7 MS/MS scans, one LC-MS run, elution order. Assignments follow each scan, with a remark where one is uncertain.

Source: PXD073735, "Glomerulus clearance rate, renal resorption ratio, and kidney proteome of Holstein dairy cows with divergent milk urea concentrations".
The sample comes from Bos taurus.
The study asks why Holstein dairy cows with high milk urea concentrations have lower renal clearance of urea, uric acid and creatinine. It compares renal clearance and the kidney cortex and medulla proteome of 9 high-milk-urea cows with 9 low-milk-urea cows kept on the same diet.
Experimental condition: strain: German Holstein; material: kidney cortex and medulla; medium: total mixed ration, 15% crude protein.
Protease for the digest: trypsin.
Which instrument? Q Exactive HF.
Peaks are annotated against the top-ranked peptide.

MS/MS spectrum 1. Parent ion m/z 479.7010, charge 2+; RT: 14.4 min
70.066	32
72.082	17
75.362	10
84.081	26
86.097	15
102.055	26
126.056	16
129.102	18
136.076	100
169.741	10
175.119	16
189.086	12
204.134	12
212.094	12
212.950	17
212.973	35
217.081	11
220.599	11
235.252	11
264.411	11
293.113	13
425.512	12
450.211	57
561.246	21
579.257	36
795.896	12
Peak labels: 102.055 [a_1]; 136.076 [Imm-Y]; 175.119 [y_1]; 189.086 [a_2]; 217.081 [b_2]; 293.113 [int YE]; 450.211 [y_3]; 561.246 [y_4-18]; 579.257 [y_4]
What it could be:
1) ESYETC[+71.0371]R: 0.75
2) other: 0.25

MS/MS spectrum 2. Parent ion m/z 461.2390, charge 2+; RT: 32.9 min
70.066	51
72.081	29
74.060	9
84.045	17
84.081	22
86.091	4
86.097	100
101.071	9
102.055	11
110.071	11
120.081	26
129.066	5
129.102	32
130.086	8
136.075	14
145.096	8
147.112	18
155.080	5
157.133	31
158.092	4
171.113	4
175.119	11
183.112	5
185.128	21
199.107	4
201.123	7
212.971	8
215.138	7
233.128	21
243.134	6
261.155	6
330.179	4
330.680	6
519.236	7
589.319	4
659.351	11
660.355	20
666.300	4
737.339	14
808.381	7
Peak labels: 84.045 [Imm-E-18]; 84.081 [Imm-K-17]; 86.097 [Imm-L/I]; 102.055 [Imm-E]; 120.081 [Imm-F]; 129.102 [y_1-18]; 130.086 [y_1-17]; 147.112 [y_1]; 157.133 [a_2]; 185.128 [b_2]; 261.155 [y_2]; 666.300 [y_5]; 737.339 [y_6]; 808.381 [y_7]
What it could be:
1) LAAEEFNK: 0.85
2) other: 0.15
Modified residues: none | Chemical formula: C41H64N10O14 | Error: +3.4 ppm | Taxon: Bos taurus

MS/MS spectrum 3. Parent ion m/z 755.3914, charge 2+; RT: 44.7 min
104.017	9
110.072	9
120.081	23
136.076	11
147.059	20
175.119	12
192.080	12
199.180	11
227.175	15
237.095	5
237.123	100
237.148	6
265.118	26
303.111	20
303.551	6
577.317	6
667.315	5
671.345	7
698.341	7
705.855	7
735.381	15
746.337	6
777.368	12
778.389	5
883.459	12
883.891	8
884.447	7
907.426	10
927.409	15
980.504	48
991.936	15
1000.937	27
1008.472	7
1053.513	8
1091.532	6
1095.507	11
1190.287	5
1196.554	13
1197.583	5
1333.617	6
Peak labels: none
What it could be: no reliable match
Several fragments fit a peptide of similar m/z: TYFSC[+71.0371]TSAHTSTGDGTAMVTR (3+), giving 175.119 [y_1]; 265.118 [b_2]; 735.381 [y_7]; 907.426 [y_9]; 1008.472 [y_10]; 1095.507 [y_11]; 1196.554 [y_12]; 1333.617 [y_13]

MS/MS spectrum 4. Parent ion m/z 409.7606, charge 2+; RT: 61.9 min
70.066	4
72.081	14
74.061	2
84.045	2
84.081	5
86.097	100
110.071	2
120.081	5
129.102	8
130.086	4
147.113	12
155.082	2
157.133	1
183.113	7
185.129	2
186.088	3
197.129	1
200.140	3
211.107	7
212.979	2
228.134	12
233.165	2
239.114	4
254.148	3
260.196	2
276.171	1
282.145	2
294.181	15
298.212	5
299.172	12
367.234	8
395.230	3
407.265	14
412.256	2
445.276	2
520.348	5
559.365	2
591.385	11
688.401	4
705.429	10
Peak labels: 84.081 [Imm-K-17]; 86.097 [Imm-L/I]; 120.081 [Imm-F]; 129.102 [y_1-18]; 130.086 [y_1-17]; 147.113 [y_1]; 157.133 [int LA-28]; 185.129 [int LA]; 200.140 [a_2]; 211.107 [b_2-17]; 228.134 [b_2]; 260.196 [y_2]; 282.145 [b_3-17]; 298.212 [int LAL]; 299.172 [b_3]; 395.230 [b_4-17]; 407.265 [y_3]; 412.256 [b_4]; 520.348 [y_4]; 591.385 [y_5]
What it could be:
1) NLALFLK: 0.80
2) other: 0.20

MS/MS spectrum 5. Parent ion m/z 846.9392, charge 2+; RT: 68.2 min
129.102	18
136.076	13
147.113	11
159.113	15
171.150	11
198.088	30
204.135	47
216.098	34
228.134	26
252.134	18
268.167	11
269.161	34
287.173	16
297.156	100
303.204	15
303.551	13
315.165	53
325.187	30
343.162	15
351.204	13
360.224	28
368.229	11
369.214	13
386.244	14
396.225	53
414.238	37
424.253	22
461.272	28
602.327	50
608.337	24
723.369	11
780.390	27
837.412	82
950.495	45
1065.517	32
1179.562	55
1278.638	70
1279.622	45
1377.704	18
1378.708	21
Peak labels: none
What it could be: no reliable match
Several fragments fit a peptide of similar m/z: GASVVVNDLGGDFTGVGK (2+), giving 147.113 [y_1]; 204.135 [y_2]; 216.098 [b_3]; 303.204 [y_3]; 315.165 [b_4]; 360.224 [y_4]; 414.238 [b_5]; 461.272 [y_5]; 608.337 [y_6]; 723.369 [y_7]; 780.390 [y_8]; 837.412 [y_9]; 950.495 [y_10]; 1065.517 [y_11]; 1179.562 [y_12]; 1278.638 [y_13]; 1377.704 [y_14]

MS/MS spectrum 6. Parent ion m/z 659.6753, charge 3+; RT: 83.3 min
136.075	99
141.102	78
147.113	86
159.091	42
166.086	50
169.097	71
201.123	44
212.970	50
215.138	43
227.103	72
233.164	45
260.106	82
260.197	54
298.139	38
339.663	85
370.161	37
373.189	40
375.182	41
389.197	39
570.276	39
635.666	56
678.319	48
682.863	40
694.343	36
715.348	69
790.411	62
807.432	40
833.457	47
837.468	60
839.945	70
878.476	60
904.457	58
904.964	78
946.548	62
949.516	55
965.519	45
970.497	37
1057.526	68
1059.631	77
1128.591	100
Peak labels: none
What it could be: unknown

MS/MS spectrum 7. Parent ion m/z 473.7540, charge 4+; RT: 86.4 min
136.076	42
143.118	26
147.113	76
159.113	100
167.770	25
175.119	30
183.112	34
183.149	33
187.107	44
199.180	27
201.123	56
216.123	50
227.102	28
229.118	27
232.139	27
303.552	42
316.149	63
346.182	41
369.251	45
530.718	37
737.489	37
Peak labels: none
What it could be: no reliable match